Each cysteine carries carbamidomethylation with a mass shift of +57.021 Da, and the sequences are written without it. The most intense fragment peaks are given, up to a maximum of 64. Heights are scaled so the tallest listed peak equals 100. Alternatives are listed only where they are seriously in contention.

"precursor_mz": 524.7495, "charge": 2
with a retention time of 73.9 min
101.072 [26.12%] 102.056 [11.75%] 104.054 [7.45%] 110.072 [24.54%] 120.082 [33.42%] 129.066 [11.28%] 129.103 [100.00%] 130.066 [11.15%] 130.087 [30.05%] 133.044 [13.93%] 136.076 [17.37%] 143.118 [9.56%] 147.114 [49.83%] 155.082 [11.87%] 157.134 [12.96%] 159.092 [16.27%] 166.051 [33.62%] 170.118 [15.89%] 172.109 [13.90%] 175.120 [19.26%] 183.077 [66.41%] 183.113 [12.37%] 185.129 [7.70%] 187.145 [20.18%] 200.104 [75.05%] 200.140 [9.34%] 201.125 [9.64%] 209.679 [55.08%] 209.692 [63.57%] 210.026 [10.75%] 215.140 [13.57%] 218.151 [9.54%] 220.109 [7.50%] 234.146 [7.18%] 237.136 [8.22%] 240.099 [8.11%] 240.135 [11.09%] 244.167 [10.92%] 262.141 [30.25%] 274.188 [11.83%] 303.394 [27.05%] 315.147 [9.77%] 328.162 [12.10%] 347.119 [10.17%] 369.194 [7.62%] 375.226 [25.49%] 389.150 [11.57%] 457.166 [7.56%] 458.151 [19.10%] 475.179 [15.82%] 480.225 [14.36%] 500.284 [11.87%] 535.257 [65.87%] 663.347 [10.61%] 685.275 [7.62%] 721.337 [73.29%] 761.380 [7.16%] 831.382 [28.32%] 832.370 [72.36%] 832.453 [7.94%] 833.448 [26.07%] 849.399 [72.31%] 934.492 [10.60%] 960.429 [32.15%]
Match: AQQWCLDK (99%)
Modifications: only the fixed ones; Elemental formula: C45H69N13O14S; Calculated mass: 1047.4808 Da; Mass error: +3.5 ppm; Matched intensity: 57%; Bonds covered: 6 of 7; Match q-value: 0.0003; Source protein: Probable malonyl-CoA-acyl carrier protein transacylase, mitochondrial (beg, Q8T3L6); Organism: Drosophila melanogaster; Residues whose order the peaks leave open: A1-Q2
What each peak is:
101.072 [26.12%][imm. Q] 102.056 [11.75%][?] 104.054 [7.45%][?] 110.072 [24.54%][?] 120.082 [33.42%][?] 129.066 [11.28%][?] 129.103 [100.00%][y1-H2O] 130.066 [11.15%][?] 130.087 [30.05%][y1-NH3] 133.044 [13.93%][imm. C(cam)] 136.076 [17.37%][?] 143.118 [9.56%][?] 147.114 [49.83%][y1] 155.082 [11.87%][?] 157.134 [12.96%][?] 159.092 [16.27%][imm. W] 166.051 [33.62%][?] 170.118 [15.89%][?] 172.109 [13.90%][a2] 175.120 [19.26%][?] 183.077 [66.41%][b2-NH3] 183.113 [12.37%][?] 185.129 [7.70%][?] 187.145 [20.18%][?] 200.104 [75.05%][b2] 200.140 [9.34%][?] 201.125 [9.64%][?] 209.679 [55.08%][?] 209.692 [63.57%][?] 210.026 [10.75%][?] 215.140 [13.57%][?] 218.151 [9.54%][?] 220.109 [7.50%][?] 234.146 [7.18%][?] 237.136 [8.22%][?] 240.099 [8.11%][?] 240.135 [11.09%][?] 244.167 [10.92%][?] 262.141 [30.25%][y2] 274.188 [11.83%][?] 303.394 [27.05%][?] 315.147 [9.77%][QW internal] 328.162 [12.10%][b3] 347.119 [10.17%][WC internal] 369.194 [7.62%][?] 375.226 [25.49%][y3] 389.150 [11.57%][CLD internal] 457.166 [7.56%][?] 458.151 [19.10%][?] 475.179 [15.82%][QWC internal] 480.225 [14.36%][y7-H2O^2+] 500.284 [11.87%][?] 535.257 [65.87%][y4] 663.347 [10.61%][?] 685.275 [7.62%][?] 721.337 [73.29%][y5] 761.380 [7.16%][?] 831.382 [28.32%][y6-H2O] 832.370 [72.36%][y6-NH3] 832.453 [7.94%][?] 833.448 [26.07%][?] 849.399 [72.31%][y6] 934.492 [10.60%][?] 960.429 [32.15%][y7-NH3]

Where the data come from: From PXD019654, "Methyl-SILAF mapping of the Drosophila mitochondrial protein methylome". The sample was taken from Drosophila melanogaster. Protein cleavage by trypsin. Fragmentation type: HCD.